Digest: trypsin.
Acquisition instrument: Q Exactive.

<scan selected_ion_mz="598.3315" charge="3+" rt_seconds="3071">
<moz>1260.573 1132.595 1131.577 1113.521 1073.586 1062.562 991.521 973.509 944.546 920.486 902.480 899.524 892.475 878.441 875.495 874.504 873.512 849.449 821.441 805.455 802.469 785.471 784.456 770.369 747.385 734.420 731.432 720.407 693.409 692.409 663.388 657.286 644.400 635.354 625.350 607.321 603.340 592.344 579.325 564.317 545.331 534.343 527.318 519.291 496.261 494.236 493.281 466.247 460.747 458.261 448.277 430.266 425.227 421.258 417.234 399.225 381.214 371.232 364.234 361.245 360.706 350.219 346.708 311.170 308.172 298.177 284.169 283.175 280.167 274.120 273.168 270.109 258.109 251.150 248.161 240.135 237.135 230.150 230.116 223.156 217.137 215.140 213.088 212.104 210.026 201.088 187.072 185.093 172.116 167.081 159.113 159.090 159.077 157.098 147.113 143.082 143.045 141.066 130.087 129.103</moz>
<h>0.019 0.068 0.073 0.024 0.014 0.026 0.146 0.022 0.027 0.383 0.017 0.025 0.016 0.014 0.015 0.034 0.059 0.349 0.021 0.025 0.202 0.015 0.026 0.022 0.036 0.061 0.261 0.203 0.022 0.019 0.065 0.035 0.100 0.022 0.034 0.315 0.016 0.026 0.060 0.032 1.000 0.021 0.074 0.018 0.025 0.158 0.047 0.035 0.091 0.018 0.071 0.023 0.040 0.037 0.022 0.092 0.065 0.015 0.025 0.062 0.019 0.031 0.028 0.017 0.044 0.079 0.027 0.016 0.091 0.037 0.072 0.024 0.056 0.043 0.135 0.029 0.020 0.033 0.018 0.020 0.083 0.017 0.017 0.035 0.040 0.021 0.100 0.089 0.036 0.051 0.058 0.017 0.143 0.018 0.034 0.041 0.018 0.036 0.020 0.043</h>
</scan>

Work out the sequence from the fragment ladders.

Precursor at m/z 598.3315 and 3+, hence neutral mass 1791.973 Da.

y ladder, read from the C-terminal end, beginning with water plus a proton (19.018):
y1 147.113: +128.095 = K
y2 248.161: +101.048 = T
y3 361.245: +113.084 = L/I
y4 448.277: +87.032 = S
y5 545.331: +97.054 = P
y6 644.400: +99.069 = V
y7 731.432: +87.032 = S
y8 802.469: +71.037 = A
y9 873.512: +71.043 = A
y10 944.546: +71.034 = A
y11 1073.586: +129.040 = E
Remainder from the last y ion to MH+: 719.39 = a gap, not read here

b series | from N-terminus | start H+ (1.007):
b? 187.072: +186.065 = tentatively W, or A + D, or E + G, order unknown
b? 258.109: +71.037 = A
b? 494.236: +236.127 = tentatively H + V, order unknown
b? 607.321: +113.085 = L/I
b? 720.407: +113.086 = L/I
b? 849.449: +129.042 = E
b? 920.486: +71.037 = A
b? 991.521: +71.035 = A
b? 1062.562: +71.041 = A

Sequence with mass gaps: <gap 186.065>A<gap 236.127>LLEAAASVPSLTK. Any L could be I.

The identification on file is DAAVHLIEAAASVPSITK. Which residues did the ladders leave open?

186.065: DA, 186.064 by calculation
236.127: VH, 236.127 by calculation
Peptide mass: 1791.973 Da (calculated).

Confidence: almost certain, 99%
Annotation:
y1-H2O	129.103
y1-NH3	130.087
int AA	143.082
y1	147.113
int PS-CO	157.098
a2	159.077
int PS-H2O	167.081
int PS	185.093
b2	187.072
int EA	201.088
int IT	215.140
int HL-CO	223.156
a3	230.116
y2-H2O	230.150
int VH	237.135
y2	248.161
int HL	251.150
b3	258.109
y5++	273.168
int PSI-H2O	280.167
int PSI	298.177
int AVH	308.172
int VHL	350.219
b7++	360.706
y3	361.245
int HLI	364.234
int PSIT	399.225
int AVHL	421.258
b8++	425.227
y4-H2O	430.266
y4	448.277
b9++	460.747
int HLIE	493.281
b5	494.236
b10++	496.261
y5-H2O	527.318
y5	545.331
a6	579.325
b6	607.321
y6	644.400
a7	692.409
b7	720.407
y7	731.432
y8-H2O	784.456
y8	802.469
b8	849.449
y9	873.512
b9-H2O	902.480
b9	920.486
y10	944.546
b10-H2O	973.509
b10	991.521
b11	1062.562
y11	1073.586
b12-H2O	1131.577